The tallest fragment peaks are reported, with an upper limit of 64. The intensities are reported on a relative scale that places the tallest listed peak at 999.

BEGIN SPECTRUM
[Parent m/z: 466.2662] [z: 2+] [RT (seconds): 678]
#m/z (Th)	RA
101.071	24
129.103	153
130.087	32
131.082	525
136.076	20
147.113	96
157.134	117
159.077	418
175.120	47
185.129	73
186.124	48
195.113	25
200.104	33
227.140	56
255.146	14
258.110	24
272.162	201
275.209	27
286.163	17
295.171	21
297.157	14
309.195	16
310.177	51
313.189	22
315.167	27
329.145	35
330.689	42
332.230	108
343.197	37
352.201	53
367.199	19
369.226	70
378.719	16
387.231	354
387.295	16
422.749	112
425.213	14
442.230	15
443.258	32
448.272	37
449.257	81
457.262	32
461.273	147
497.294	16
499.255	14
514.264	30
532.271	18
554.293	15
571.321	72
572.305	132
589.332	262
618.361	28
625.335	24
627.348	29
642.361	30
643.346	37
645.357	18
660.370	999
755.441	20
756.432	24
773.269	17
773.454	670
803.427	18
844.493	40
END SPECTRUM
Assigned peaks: y1 147.113, y2 275.209, y3 332.230, y4 461.273, y5 589.332, y5++ 295.171, y6 660.370, y6++ 330.689, y7 773.454, y7++ 387.231, y8 844.493, y8++ 422.749, b2 159.077, b3 272.162, b4 343.197, y1-H2O 129.103, y1-NH3 130.087, y4-H2O 443.258, y5-H2O 571.321, y5-NH3 572.305, y5-H2O++ 286.163, y6-H2O 642.361, y6-NH3 643.346, y7-H2O 755.441, y7-NH3 756.432, y7-NH3++ 378.719, a2 131.082, prec-H2O++ 457.262, int. AL-CO 157.134, int. AL 185.129, int. GK 186.124, int. AQ 200.104, int. QE 258.110, int. EGK-H2O 297.157, int. LAQ 313.189, int. EGK 315.167, int. AQE 329.145, int. LAQE 442.230, Q immonium 101.071
Interpretation: SALAQEGKK, probability 0.99
PTMs: none
Bond coverage: 8 of 8
Specificity: one end was not made by the enzyme
Stretches of unproven order: none

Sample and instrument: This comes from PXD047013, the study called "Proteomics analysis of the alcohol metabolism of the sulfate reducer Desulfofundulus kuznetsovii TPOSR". The biological material was derived from Desulfofundulus sp. TPOSR. The sample: strain: TPOSR (DSM 110707); genome: GCF_011393055.1; material: cells; treatment: lactate (20 mM) as electron donor; time: mid-exponential phase. Proteolytic enzyme: trypsin. Spectra were recorded on Orbitrap Exploris 480 using HCD fragmentation.